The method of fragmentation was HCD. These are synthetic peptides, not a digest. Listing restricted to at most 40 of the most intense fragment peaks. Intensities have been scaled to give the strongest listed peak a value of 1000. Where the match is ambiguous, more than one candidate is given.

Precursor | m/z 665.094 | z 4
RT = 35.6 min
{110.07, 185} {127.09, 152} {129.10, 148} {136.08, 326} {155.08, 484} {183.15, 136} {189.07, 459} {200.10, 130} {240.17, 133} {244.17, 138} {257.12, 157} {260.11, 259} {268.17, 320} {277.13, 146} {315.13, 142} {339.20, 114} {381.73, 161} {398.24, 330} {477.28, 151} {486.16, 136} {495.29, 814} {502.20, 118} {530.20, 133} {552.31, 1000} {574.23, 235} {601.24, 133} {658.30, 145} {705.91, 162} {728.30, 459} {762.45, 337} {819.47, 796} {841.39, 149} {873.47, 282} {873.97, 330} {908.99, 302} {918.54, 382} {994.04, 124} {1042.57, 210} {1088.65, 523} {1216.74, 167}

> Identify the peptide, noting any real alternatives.
  MGAQGEPGLAGYDGHKGIVGPLGPPGPK (secure, 99%)

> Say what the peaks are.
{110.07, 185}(imm. H) {127.09, 152}(internal-PG-CO) {129.10, 148}(y1-H2O) {136.08, 326}(imm. Y) {155.08, 484}(internal-PG) {183.15, 136}(unassigned) {189.07, 459}(b2) {200.10, 130}(internal-AQ) {240.17, 133}(unassigned) {244.17, 138}(y2) {257.12, 157}(internal-GAQ) {260.11, 259}(b3) {268.17, 320}(internal-PGL) {277.13, 146}(unassigned) {315.13, 142}(internal-QGE) {339.20, 114}(internal-PGLA) {381.73, 161}(y8++) {398.24, 330}(y4) {477.28, 151}(unassigned) {486.16, 136}(unassigned) {495.29, 814}(y5) {502.20, 118}(unassigned) {530.20, 133}(unassigned) {552.31, 1000}(y6) {574.23, 235}(b6) {601.24, 133}(unassigned) {658.30, 145}(unassigned) {705.91, 162}(y15++) {728.30, 459}(b8) {762.45, 337}(y8) {819.47, 796}(y9) {841.39, 149}(b9) {873.47, 282}(y18++) {873.97, 330}(y18++ M+1) {908.99, 302}(y19++) {918.54, 382}(y10) {994.04, 124}(y21++) {1042.57, 210}(y22++) {1088.65, 523}(y12) {1216.74, 167}(y13)

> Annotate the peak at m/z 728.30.
What appears at m/z 728.30 is b8, namely the first 8 residues (MGAQGEPG), charge 1+.

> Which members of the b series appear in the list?
b2, b3, b6, b8 and b9.

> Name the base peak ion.
It is y6 at m/z 552.31: the last 6 residues (GPPGPK), charge 1+.

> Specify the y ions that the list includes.
y2, y4, y5, y6, y8, y9, y10, y12, y13, y15, y18, y19, y21 and y22.